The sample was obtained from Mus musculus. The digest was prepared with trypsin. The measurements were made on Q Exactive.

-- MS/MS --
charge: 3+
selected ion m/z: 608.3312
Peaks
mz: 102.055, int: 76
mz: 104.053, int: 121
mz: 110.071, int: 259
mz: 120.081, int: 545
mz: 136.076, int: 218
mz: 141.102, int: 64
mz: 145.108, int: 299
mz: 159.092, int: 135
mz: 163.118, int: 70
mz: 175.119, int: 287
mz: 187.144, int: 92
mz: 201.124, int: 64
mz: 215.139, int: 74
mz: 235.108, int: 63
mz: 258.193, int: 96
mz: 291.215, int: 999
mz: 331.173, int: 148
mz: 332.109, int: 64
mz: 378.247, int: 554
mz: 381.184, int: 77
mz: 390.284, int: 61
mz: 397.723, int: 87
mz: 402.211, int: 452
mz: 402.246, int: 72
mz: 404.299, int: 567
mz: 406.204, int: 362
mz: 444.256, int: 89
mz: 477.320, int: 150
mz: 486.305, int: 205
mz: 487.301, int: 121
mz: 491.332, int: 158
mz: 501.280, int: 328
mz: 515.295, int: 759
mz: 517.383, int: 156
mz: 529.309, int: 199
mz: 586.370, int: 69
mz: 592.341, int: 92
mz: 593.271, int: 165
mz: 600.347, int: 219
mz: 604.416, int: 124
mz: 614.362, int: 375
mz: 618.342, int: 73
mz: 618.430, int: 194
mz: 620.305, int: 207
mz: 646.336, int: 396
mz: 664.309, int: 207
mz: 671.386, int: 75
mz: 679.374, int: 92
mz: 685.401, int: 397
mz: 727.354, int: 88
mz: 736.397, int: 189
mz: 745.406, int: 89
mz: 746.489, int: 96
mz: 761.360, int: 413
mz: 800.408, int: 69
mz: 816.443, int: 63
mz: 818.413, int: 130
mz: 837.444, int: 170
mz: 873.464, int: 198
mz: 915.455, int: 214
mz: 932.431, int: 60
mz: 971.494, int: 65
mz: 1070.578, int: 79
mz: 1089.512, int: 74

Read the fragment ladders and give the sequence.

For the precursor at m/z 608.3312 in charge state 3+, the neutral mass is 1821.972 Da.

Series: y; read from: C-terminus; start: water plus a proton (19.018):
y1 291.215: +272.197 = K(+144.10)
y2 378.247: +87.032 = S
y3 477.320: +99.073 = V
y4 592.341: +115.021 = D
y5 679.374: +87.033 = S
y6 736.397: +57.023 = G
y7 837.444: +101.047 = T
The gap from the last y ion to the whole peptide (MH+) is 985.54, which corresponds to an unassigned stretch

Here is the b series, read from the N-terminus and starting from a proton (1.007):
b ion 331.173: +330.166 = possibly W, or A + D, or E + G, after taking off the terminal +144.10
b ion 444.256: +113.083 = L/I
b ion 501.280: +57.024 = G
b ion 614.362: +113.082 = L/I
b ion 685.401: +71.039 = A
b ion 816.443: +131.042 = M
b ion 873.464: +57.021 = G

The complement of y 837.444 lies 113.08 from b 873.464: L/I

Sequence with mass gaps: <330.166>LGLAMGLTGSDVSK[iTRAQ4plex]. Each L may be isoleucine.

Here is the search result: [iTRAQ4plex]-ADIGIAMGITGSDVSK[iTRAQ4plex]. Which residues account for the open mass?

[iTRAQ4plex]-AD weighs 330.166, for the gap of 330.166.
The whole peptide comes to 1821.975 Da, against 1821.972 measured.

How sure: secure
Fragment annotation: y1 at 291.215; y2 at 378.247; y3 at 477.320; y4 at 592.341; y5 at 679.374; y6 at 736.397; y7 at 837.444; b2 at 331.173; b3 at 444.256; b4 at 501.280; b5 at 614.362; b6 at 685.401; b7 at 816.443; b8 at 873.464; a5 at 586.370; imm M at 104.053; whole tag at 145.108